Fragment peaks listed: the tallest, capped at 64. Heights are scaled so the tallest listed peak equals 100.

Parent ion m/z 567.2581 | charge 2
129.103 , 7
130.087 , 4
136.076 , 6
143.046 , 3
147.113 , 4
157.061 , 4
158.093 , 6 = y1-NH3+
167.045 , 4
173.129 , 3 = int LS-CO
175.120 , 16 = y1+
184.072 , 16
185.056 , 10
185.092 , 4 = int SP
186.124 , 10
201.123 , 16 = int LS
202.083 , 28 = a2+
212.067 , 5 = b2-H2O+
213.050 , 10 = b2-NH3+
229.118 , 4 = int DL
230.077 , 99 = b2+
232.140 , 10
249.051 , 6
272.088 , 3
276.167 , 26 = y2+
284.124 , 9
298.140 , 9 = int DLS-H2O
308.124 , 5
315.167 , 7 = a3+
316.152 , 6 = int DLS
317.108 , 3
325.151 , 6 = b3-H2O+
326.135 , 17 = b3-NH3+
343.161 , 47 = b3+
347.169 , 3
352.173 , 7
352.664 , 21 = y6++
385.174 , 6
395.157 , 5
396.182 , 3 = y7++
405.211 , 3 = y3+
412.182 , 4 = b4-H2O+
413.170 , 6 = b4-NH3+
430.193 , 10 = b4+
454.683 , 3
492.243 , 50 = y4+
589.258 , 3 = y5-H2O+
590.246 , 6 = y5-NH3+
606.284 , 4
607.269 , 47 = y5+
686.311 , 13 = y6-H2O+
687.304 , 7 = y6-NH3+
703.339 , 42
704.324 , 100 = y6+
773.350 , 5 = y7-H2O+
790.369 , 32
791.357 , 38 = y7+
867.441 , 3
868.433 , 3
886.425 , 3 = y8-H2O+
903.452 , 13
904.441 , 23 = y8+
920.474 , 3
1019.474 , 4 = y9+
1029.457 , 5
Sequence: NDLSPN(deam)SETR
Posterior probability: 98%
Modified residues: deamidation on N6; Formula: C44H72N14O21; Error: +1.8 ppm; Backbone bonds with an ion: 9 of 9; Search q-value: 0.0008; Observed mass: 1132.502 Da

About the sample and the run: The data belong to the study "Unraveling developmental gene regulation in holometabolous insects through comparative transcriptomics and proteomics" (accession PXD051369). Sample organism: Bombyx mori. Conditions of this sample: material: whole animal; time: egg, freshly laid (white); stage: egg. Proteins were proteolysed with trypsin. Instrument and fragmentation method: Orbitrap Exploris 480, HCD.